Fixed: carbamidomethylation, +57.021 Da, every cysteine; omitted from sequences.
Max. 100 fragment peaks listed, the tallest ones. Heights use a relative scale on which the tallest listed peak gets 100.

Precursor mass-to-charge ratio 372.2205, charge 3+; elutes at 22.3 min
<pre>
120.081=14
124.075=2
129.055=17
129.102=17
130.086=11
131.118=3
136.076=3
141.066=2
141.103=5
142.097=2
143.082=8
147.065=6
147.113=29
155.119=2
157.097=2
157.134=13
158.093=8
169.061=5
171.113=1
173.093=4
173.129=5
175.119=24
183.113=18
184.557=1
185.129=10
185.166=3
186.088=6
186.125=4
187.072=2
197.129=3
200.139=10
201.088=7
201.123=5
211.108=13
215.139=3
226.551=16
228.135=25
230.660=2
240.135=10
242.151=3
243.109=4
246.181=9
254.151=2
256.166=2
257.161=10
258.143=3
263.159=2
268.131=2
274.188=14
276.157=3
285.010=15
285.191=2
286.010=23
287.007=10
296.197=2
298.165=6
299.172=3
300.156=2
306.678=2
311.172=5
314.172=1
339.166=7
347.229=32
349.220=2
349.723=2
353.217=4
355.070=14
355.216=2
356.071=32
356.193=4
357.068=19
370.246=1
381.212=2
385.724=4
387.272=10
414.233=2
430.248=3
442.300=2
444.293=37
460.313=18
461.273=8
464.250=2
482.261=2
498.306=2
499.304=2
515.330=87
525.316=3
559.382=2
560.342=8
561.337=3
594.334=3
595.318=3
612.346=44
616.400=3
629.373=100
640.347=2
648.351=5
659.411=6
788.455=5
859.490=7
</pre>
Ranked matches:
- AALAEVVGKEK (0.90)
PTMs: none | Calculated monoisotopic mass: 1113.6394 Da | Precursor error: +0.3 ppm | Backbone bonds with an ion: 8 of 10 | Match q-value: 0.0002 | Residues the ladder does not order: G8-K9
Matched peaks:
y1 147.113
y1-H2O 129.102
y1-NH3 130.086
y5 560.342
y4 461.273
b2 143.082
y8 859.490
y6 659.411
y7 788.455
y7-H2O^2 385.724
y2-H2O 258.143
y2 276.157
y8^2 430.248
b3 256.166

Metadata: The sample is from Fomitopsis pinicola. Digest: trypsin. The data come from Orbitrap Exploris 480.